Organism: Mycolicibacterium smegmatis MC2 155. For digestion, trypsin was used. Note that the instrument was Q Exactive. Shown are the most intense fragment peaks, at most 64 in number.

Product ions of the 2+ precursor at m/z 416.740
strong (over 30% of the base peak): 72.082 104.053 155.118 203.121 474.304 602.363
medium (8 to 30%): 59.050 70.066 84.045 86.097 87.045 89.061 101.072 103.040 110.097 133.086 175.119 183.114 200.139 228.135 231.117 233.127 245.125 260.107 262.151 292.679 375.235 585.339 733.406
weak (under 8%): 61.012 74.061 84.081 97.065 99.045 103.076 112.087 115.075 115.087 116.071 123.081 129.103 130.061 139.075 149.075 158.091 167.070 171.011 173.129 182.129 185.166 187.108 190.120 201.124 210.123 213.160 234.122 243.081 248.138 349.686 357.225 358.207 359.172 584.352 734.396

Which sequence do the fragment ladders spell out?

Precursor neutral mass is 831.465 Da (m/z 416.740, charge state 2+).

y ions in order from the C-terminus, measured from water plus a proton (19.018):
y1 175.119: +156.101 = R
y2 262.151: +87.032 = S
y3 375.235: +113.084 = L/I
y4 474.304: +99.069 = V
y5 602.363: +128.059 = Q
y6 733.406: +131.043 = M
What is left from the last y ion to MH+: 99.07 = V

Reading from the N-terminal end, the b series starts at a proton (1.007):
b2 231.117: +230.110 = possibly E + T, or M + V
b3 359.172: +128.055 = Q

Assigned peptide VMQVLSR, theoretical mass 831.464 Da. These steps cannot tell L from I.

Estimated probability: 99%
Peak identities: 72.082 imm(V), 84.045 imm(Q-NH3), 86.097 imm(L/I), 101.072 imm(Q), 104.053 imm(M), 112.087 imm(R-NH3), 158.091 y1-NH3, 173.129 int. LS-CO, 175.119 y1, 183.114 int. LS-H2O, 185.166 int. VL-CO, 200.139 int. QV-CO, 201.124 int. LS, 203.121 a2, 213.160 int. VL, 228.135 int. QV, 231.117 b2, 245.125 y2-NH3, 260.107 int. MQ, 262.151 y2, 292.679 y5-H2O++, 357.225 y3-H2O, 358.207 y3-NH3, 359.172 b3, 375.235 y3, 474.304 y4, 584.352 y5-H2O, 585.339 y5-NH3, 602.363 y5, 733.406 y6